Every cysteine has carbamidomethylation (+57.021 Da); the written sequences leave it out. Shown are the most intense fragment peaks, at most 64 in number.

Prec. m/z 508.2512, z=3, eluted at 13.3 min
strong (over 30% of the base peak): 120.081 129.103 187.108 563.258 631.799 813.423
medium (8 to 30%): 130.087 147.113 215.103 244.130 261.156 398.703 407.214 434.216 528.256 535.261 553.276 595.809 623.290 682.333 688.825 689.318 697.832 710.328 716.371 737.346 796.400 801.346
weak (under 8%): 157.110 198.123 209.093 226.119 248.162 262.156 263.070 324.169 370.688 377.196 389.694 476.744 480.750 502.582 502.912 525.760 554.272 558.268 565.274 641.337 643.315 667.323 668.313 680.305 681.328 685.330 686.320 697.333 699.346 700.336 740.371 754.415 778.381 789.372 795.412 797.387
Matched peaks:
ion	m/z
y1 +K	147.113
y2 +N	261.156
y6	716.371
y7 +P	813.423
y7²⁺	407.214
y8²⁺ +F	480.750
b3 +RYG	377.196
b4 +G	434.216
b5 +E	563.258
b6 +F	710.328
b9²⁺ +PSR	525.760
b11²⁺ +PD	631.799
b12²⁺ +N	688.825
y1-H2O	129.103
y1-NH3	130.087
y2-NH3	244.130
y6-NH3	699.346
y7-H2O	795.412
y7-NH3	796.400
y7-NH3²⁺	398.703
b7-H2O	789.372
b11-NH3²⁺	623.290
b12-NH3²⁺	680.305
a5	535.261
a6	682.333
prec-NH3³⁺	502.582
int. PSRPD	553.276
immonium F	120.081
Proposed sequence: RYGGEFPSRPDNK
Conf.: very strong, 99%
Mods: none
Theoretical neutral mass: 1521.7324 Da
Share of listed intensity explained: 69%
Backbone bonds with an ion: 8 of 12
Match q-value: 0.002
Measured neutral mass: 1521.732 Da
Termini: one end was not made by the enzyme
Stretches of unproven order: R1-G3, S8-R9, P10-D11

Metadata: Proteolysis was carried out with trypsin. Run on Q Exactive HF.